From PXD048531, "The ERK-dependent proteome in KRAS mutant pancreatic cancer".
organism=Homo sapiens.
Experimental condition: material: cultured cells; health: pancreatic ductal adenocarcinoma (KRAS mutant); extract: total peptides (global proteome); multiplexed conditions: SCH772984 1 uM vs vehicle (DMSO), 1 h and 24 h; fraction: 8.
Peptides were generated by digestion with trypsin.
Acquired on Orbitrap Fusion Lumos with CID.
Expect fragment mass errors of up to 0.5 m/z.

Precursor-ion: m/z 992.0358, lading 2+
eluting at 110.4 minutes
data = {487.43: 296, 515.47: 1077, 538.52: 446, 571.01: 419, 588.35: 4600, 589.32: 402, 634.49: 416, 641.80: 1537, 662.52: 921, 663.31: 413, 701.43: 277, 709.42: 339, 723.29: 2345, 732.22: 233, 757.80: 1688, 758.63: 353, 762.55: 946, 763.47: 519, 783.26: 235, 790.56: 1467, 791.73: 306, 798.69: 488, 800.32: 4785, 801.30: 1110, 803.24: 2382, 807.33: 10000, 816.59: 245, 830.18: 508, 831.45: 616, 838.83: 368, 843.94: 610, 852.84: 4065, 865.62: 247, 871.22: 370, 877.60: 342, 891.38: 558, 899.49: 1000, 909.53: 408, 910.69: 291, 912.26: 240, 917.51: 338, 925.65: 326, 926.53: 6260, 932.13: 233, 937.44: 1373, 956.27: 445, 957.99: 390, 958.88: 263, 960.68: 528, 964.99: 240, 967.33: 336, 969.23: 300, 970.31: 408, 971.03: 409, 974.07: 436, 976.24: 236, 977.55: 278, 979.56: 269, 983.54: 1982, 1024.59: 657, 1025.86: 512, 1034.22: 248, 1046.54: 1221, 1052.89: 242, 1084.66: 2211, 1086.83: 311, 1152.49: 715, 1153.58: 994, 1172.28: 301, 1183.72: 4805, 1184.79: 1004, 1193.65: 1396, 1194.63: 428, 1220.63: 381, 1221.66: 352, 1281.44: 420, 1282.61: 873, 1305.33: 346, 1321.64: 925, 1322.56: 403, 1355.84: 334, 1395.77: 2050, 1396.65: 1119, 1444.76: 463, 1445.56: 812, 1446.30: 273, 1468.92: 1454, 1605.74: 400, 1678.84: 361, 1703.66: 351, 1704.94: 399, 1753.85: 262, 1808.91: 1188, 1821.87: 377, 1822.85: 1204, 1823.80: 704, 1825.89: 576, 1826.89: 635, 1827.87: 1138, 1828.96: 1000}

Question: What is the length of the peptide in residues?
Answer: 14 amino acid residues.

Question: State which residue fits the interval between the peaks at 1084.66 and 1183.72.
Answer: Between the peaks lies a gap of 99.06, matching valine (V), for which the residue mass is 99.07.

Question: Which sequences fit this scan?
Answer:
#1 [TMTpro]-PLFQFFVPDALNDR - almost certain

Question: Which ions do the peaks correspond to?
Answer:
m/z 487.43: a2
m/z 515.47: b2
m/z 588.35: y5
m/z 589.32: y5 13C
m/z 634.49: a3
m/z 662.52: b3
m/z 762.55: a4
m/z 790.56: b4
m/z 791.73: b4 13C
m/z 800.32: y7
m/z 801.30: y7 13C
m/z 899.49: y8
m/z 909.53: a5
m/z 937.44: b5
m/z 1046.54: y9
m/z 1084.66: b6
m/z 1183.72: b7
m/z 1184.79: b7 13C
m/z 1193.65: y10
m/z 1194.63: y10 13C
m/z 1321.64: y11
m/z 1322.56: y11 13C
m/z 1395.77: b9
m/z 1396.65: b9 13C
m/z 1468.92: y12
m/z 1808.91: b13

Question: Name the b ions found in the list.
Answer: b2, b3, b4, b5, b6, b7, b9 and b13.